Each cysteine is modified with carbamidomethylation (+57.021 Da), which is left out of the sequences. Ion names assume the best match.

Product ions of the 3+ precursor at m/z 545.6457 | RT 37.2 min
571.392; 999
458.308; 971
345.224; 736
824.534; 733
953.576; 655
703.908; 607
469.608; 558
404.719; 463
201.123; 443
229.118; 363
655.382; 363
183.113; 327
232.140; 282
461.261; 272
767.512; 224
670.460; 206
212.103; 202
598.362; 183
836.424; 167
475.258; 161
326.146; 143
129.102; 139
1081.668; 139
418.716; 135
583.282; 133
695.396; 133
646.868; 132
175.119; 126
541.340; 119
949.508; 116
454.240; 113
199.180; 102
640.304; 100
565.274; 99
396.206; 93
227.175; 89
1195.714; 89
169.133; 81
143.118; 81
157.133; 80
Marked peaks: 175.119 y1 +R; 232.140 y2 +G; 345.224 y3 +L; 458.308 y4 +I; 571.392 y5 +L; 670.460 y6 +V; 767.512 y7 +P; 824.534 y8 +G; 953.576 y9 +E; 1081.668 y10 +K; 541.340 y10++; 1195.714 y11 +N; 598.362 y11++; 655.382 y12++ +N; 703.908 y13++ +P; 469.608 y13+++; 229.118 b2 +LD; 646.868 y12-NH3++; 695.396 y13-NH3++; 201.123 a2; 199.180 LI-CO internal; 212.103 PN internal; 227.175 LI internal; 326.146 PNN internal; 454.240 PNNK internal; 583.282 PNNKE internal; 640.304 PNNKEG internal
Top hit: LDPNNKEGPVLILGR
Chance of being right: 99%
Close rivals: none close
PTMs: none
Chemical formula: C72H123N21O22
Calculated mass: 1633.9152 Da
Protein match: Peptidyl-glycine alpha-amidating monooxygenase (PAM, P19021)
Location: 605-619
Observed mass: 1633.915 Da

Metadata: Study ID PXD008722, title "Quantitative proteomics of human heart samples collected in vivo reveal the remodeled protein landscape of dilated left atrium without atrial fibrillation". Sample species: Homo sapiens. The proteins underwent trypsin digestion. The instrument was Q Exactive, and the fragmentation method was HCD.